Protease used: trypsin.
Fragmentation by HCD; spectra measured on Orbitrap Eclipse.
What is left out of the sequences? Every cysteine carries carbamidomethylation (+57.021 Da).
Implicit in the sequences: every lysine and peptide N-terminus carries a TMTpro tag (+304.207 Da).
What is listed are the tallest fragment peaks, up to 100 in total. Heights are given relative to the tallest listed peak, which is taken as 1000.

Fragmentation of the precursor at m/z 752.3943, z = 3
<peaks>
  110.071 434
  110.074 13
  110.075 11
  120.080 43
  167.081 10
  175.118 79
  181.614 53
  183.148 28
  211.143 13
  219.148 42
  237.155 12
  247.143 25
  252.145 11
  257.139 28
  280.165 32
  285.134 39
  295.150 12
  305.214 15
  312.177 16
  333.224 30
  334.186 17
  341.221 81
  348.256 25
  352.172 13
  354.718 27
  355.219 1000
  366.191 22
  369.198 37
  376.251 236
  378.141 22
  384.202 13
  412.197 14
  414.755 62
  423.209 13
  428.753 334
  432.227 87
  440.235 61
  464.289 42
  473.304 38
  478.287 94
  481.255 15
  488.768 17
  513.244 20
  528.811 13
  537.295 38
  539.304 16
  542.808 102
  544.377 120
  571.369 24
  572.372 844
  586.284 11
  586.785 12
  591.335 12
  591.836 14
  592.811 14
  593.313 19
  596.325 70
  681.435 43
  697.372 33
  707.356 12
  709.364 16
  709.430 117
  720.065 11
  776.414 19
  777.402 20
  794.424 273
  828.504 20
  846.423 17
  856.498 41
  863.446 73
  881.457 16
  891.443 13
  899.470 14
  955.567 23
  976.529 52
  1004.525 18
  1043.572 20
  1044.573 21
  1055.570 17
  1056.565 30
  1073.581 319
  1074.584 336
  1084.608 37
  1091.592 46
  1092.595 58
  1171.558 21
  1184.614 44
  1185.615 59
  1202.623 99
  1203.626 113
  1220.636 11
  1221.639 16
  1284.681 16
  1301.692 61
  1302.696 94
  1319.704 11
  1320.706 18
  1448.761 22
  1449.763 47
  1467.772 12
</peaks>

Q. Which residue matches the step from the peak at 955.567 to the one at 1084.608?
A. Taking the difference yields 129.041, in agreement with glutamate (E), residue mass 129.043.

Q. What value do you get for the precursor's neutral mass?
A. 2254.161 Da, obtained as 3 × (m/z − 1.00728).

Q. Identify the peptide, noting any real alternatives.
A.
#1 APVHFVEPLS(+79.97)PTGVAGHR 99%

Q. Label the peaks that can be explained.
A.
- H immonium, 110.07
- F immonium, 120.08
- y1, 175.12
- int. PL-CO, 183.15
- int. PL, 211.14
- int. FV-CO, 219.15
- int. FV, 247.14
- int. HF-CO, 257.14
- int. HF, 285.13
- y2-NH3, 295.15
- tag ion, 305.21
- y2, 312.18
- int. PVH, 334.19
- a1, 348.26
- y3-NH3, 352.17
- b4^2, 355.22
- y3, 369.20
- b1, 376.25
- int. PLS(+79.97), 378.14
- int. VHF, 384.20
- y4-NH3, 423.21
- b5^2, 428.75
- y9-H3PO4^2, 432.23
- y4, 440.24
- b2, 473.30
- b6^2, 478.29
- int. PVHF, 481.26
- y10-H3PO4^2, 488.77
- int. HFVE, 513.24
- y11-H3PO4^2, 537.30
- y5, 539.30
- b7^2, 542.81
- a3, 544.38
- b3, 572.37
- y11^2, 586.28
- y11^2+i, 586.79
- b8^2, 591.34
- b8^2+i, 591.84
- y6, 596.33
- a4, 681.44
- y7, 697.37
- int. PVHFVE, 709.36
- b4, 709.43
- y8-H2O, 776.41
- y8-NH3, 777.40
- y8, 794.42
- a5, 828.50
- b5, 856.50
- y9-H3PO4, 863.45
- b14-H2O^2, 899.47
- b6, 955.57
- y10-H3PO4, 976.53
- y11-H3PO4, 1073.58
- y11-H3PO4+i, 1074.58
- b7, 1084.61
- y11, 1171.56
- y12-H3PO4, 1202.62
- y12-H3PO4+i, 1203.63
- y13-H3PO4, 1301.69
- y13-H3PO4+i, 1302.70
- y14-H3PO4, 1448.76

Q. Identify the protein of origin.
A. Calmodulin-regulated spectrin-associated protein 1 (CAMSAP1, Q5T5Y3), residues 1071 to 1088.

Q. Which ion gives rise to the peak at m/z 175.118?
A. The peak at m/z 175.118 comes from y1, that is, the last residue (R), charge 1+.

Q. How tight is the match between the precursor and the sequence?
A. Against the calculated m/z of 752.3934, the error is +1.2 ppm.

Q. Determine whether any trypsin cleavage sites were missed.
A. The peptide contains none.